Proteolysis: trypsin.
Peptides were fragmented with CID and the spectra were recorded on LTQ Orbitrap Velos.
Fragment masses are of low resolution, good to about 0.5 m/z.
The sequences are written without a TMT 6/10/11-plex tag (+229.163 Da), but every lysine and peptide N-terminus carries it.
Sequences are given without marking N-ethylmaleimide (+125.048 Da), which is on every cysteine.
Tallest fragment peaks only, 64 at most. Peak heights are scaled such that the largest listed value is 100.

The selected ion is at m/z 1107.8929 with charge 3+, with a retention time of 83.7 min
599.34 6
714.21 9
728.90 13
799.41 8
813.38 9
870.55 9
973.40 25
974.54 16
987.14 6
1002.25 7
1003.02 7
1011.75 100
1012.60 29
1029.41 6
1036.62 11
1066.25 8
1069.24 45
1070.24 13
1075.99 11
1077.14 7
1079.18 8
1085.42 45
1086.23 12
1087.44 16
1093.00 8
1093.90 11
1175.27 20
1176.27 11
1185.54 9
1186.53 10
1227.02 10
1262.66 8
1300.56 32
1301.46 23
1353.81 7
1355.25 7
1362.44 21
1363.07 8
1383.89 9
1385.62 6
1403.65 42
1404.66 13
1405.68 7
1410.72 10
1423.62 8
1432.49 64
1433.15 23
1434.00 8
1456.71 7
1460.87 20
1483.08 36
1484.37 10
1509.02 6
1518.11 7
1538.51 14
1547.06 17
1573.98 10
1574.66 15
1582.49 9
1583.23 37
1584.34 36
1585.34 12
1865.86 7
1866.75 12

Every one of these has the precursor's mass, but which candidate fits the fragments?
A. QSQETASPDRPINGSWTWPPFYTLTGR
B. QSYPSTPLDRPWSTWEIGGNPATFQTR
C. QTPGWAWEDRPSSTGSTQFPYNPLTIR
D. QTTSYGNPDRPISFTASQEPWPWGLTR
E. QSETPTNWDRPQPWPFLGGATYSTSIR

C: QTPGWAWEDRPSSTGSTQFPYNPLTIR.

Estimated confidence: confident, 99%
Peak assignments: 1011.75: y18(2+); 1432.49: y25(2+); 1069.24: y19(2+); 1483.08: y26(2+); 1300.56: b9; 973.40: y8; 1301.46: b9 13C; 1362.44: b22(2+); 1175.27: b19(2+); 974.54: y8 13C; 1574.66: b26(2+); 728.90: b10(2+); 1227.02: y21(2+); 1410.72: b23(2+); 1185.54: b8; 1383.89: y24(2+); 870.55: b6; 799.41: b5; 1355.25: y23(2+); 1518.11: b25(2+); 1865.86: y17; 1456.71: b10; 987.14: b16(2+); 599.34: y5